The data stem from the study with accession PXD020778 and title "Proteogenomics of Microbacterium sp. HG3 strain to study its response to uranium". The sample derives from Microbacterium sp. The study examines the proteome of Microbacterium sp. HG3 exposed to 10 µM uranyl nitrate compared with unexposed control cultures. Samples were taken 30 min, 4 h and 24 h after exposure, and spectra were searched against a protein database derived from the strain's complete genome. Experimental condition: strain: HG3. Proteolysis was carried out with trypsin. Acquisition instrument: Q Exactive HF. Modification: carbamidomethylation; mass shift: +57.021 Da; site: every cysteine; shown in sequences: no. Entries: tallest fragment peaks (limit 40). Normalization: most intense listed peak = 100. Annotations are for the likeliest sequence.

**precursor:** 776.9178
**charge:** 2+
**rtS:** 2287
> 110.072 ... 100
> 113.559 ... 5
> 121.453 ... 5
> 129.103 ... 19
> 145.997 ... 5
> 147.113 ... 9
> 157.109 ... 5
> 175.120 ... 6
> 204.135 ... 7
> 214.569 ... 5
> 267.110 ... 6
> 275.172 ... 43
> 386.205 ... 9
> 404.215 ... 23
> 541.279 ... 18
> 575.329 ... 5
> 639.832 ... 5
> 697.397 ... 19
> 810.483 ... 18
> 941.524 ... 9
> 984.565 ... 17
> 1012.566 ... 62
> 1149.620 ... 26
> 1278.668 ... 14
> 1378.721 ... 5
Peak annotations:
- 110.072: Imm-H
- 129.103: y1-H2O
- 147.113: y1
- 204.135: y2
- 267.110: int HE
- 275.172: y3
- 386.205: y4-H2O
- 404.215: y4
- 541.279: y5
- 639.832: b11++
- 697.397: b6
- 810.483: b7
- 941.524: b8
- 984.565: a9
- 1012.566: b9
- 1149.620: b10
- 1278.668: b11
- 1378.721: y13-H2O
Possible sequences: {"RGQLIEIMAHEAGK": "99%"}
Modified residues: none; Formula: C66H113N21O20S; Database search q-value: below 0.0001